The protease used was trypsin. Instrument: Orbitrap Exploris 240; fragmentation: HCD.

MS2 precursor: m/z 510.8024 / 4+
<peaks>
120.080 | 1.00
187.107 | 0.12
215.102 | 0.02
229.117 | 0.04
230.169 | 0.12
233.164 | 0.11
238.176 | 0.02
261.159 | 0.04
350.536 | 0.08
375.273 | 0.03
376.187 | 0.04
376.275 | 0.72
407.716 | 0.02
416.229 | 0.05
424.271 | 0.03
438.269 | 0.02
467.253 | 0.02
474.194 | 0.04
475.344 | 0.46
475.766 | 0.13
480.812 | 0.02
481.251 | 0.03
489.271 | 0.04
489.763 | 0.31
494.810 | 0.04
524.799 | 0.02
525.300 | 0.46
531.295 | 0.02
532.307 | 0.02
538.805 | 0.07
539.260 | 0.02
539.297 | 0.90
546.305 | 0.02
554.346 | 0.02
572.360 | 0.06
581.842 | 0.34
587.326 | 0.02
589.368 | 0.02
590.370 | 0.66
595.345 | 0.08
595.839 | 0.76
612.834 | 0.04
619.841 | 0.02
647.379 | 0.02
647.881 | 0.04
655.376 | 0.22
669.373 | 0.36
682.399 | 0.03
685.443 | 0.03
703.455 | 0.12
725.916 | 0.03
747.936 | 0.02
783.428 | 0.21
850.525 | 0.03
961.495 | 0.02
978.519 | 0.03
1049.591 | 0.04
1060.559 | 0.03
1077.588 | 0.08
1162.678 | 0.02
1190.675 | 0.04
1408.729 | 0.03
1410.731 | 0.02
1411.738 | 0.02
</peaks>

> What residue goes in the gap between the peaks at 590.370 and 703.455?
The gap comes to 113.085. The residue that fits is leucine or isoleucine (L/I), residue mass 113.084.

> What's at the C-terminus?
Residue: lysine (K).

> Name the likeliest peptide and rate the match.
SDRDK(+229.16)FVIFLDVK(+229.16)
Confidence in the match: 0.99

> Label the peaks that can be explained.
376.275 is y1 +K(+229.16) | 475.344 is y2 +V | 238.176 is y2++ | 590.370 is y3 +D | 703.455 is y4 +L | 850.525 is y5 +F | 474.194 is b4 | 416.229 is b5++ +K(+229.16) | 978.519 is b6 +F | 489.763 is b6++ | 1077.588 is b7 +V | 539.297 is b7++ | 1190.675 is b8 +I | 595.839 is b8++ | 669.373 is b9++ +F | 725.916 is b10++ +L | 783.428 is b11++ +D | 572.360 is y3-H2O | 685.443 is y4-H2O | 407.716 is b5-NH3++ | 961.495 is b6-NH3 | 481.251 is b6-NH3++ | 1060.559 is b7-NH3 | 587.326 is b8-NH3++ | 1049.591 is a7 | 1162.678 is a8 | 187.107 is int. DV-CO | 215.102 is int. DV | 229.117 is int. LD | 233.164 is int. IF-CO | 261.159 is int. IF | 376.187 is int. FLD | 489.271 is int. IFLD | 120.080 is imm F | 230.169 is tag ion

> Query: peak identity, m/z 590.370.
The annotation at m/z 590.370 is y3, which stands for the last 3 residues (DVK), charge 1+.